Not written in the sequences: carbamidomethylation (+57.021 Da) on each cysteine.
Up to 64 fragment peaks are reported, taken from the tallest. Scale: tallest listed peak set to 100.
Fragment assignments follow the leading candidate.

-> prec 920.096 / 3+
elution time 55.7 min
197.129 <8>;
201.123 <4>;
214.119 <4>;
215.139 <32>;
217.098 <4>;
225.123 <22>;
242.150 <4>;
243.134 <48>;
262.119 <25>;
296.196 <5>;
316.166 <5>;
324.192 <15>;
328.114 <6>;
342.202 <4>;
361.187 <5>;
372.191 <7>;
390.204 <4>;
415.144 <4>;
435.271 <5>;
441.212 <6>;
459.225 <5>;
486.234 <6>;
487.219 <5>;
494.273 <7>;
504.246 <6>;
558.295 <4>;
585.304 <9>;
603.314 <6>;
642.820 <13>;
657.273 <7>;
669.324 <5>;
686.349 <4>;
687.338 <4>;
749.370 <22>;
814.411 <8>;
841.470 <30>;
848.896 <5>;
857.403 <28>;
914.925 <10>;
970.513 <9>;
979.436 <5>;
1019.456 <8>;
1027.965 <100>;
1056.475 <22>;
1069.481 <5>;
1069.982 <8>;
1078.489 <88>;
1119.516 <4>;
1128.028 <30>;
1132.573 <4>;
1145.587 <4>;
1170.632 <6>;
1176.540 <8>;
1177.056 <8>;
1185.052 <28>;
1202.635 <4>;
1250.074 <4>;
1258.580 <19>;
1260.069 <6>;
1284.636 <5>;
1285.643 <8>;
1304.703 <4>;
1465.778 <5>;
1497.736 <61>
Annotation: 435.271 -> y3 +LFR | 814.411 -> y6 +SYE | 1284.636 -> y10 | 642.820 -> y10²⁺ | 857.403 -> y13²⁺ +QWD | 914.925 -> y14²⁺ +D | 979.436 -> y15²⁺ +E | 1027.965 -> y16²⁺ +P | 1078.489 -> y17²⁺ +T | 1128.028 -> y18²⁺ +V | 1185.052 -> y19²⁺ +N | 1258.580 -> y20²⁺ +F | 243.134 -> b2 +EL | 390.204 -> b3 +F | 504.246 -> b4 +N | 603.314 -> b5 +V | 848.896 -> y13-NH3²⁺ | 1019.456 -> y16-NH3²⁺ | 1069.481 -> y17-H2O²⁺ | 1069.982 -> y17-NH3²⁺ | 1119.516 -> y18-NH3²⁺ | 1176.540 -> y19-NH3²⁺ | 1250.074 -> y20-NH3²⁺ | 225.123 -> b2-H2O | 372.191 -> b3-H2O | 486.234 -> b4-H2O | 487.219 -> b4-NH3 | 585.304 -> b5-H2O | 686.349 -> b6-H2O | 687.338 -> b6-NH3 | 215.139 -> a2 | 201.123 -> int. VT | 214.119 -> int. NV | 262.119 -> int. FN | 361.187 -> int. FNV | 1285.643 -> y10 13C
Sequence: ELFNVTPEDQWDRNAESYELFR
Chance of being right: 99%
Modified residues: none | Cleavages seen: 11 of 21 | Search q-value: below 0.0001 | Protein match: Luciferase-family oxidoreductase (FRAAL4266, Q0RHW5) | Residues: 120-141 | Taxon: Frankia alni | Neutral mass: 2757.266 Da

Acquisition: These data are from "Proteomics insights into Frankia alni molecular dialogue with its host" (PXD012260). Biological source: Frankia alni ACN14a. Conditions of this sample: strain: ACN14a. Protein digestion was performed with trypsin. Instrument used: Q Exactive.